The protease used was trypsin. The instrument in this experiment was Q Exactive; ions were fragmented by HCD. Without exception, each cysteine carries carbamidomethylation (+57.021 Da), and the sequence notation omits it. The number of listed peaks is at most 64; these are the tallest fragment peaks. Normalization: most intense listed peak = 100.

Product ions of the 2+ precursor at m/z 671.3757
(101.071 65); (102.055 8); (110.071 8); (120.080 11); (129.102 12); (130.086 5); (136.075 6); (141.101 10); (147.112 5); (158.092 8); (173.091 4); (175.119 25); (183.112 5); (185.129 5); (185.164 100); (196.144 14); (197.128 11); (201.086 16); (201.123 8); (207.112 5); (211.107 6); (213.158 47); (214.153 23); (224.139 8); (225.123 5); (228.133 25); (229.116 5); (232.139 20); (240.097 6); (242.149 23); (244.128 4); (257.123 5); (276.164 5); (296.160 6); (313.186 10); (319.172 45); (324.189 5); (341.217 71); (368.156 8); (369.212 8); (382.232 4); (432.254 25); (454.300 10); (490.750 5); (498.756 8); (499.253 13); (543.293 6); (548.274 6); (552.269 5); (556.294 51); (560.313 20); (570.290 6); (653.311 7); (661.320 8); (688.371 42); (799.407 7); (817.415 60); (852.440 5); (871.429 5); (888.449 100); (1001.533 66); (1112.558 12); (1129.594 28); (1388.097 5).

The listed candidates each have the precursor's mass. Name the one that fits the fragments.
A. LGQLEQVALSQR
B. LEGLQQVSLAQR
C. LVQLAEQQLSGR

Best fit: C
How many b and y ions does each candidate match? 1 for A, 1 for B and 13 for C.

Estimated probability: 99%
Fragment ions:
101.071 → immonium Q
102.055 → immonium E
158.092 → y1-NH3
173.091 → int. AE-CO
175.119 → y1
183.112 → int. LS-H2O
185.129 → int. LA
185.164 → a2
201.086 → int. AE
201.123 → int. LS
213.158 → b2
214.153 → int. QL-CO
228.133 → int. VQ
232.139 → y2
242.149 → int. QL
257.123 → int. QQ
313.186 → int. QLA
319.172 → y3
324.189 → b3-NH3
341.217 → b3
432.254 → y4
454.300 → b4
556.294 → y10-H2O^2
560.313 → y5
688.371 → y6
799.407 → y7-H2O
817.415 → y7
871.429 → y8-NH3
888.449 → y8
1001.533 → y9
1112.558 → y10-NH3
1129.594 → y10